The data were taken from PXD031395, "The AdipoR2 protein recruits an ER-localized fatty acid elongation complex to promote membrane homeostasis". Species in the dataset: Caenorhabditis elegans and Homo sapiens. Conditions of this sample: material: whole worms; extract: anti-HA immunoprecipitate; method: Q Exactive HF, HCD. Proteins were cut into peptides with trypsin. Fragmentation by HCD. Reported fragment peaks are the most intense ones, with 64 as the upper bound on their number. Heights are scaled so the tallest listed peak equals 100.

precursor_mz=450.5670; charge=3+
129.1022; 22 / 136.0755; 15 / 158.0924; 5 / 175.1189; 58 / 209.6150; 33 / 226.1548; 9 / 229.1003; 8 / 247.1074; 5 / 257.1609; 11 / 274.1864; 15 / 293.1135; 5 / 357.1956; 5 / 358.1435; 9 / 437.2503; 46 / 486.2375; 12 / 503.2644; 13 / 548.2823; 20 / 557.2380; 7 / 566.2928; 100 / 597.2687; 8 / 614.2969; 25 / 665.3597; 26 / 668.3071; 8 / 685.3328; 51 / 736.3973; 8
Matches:
  KPMEQAVEYVR	0.99
Modifications: none
Formula: C59H96N16O18S
Monoisotopic mass: 1348.6809 Da
Protein match: Alcohol dehydrogenase 1 (adh-1, Q17334)
Residues: 252-262
Protein's organism: Caenorhabditis elegans
Measured neutral mass: 1348.679 Da
Ion assignments: 136.0755 = Y immonium, 158.0924 = y1-NH3, 175.1189 = y1, 226.1548 = b2, 229.1003 = int. PM, 257.1609 = y2-NH3, 274.1864 = y2, 293.1135 = int. EY, 357.1956 = b3, 358.1435 = int. PME, 437.2503 = y3, 486.2375 = b4, 548.2823 = y4-H2O, 557.2380 = int. PMEQA, 566.2928 = y4, 597.2687 = b5-NH3, 614.2969 = b5, 665.3597 = y5, 668.3071 = b6-NH3, 685.3328 = b6, 736.3973 = y6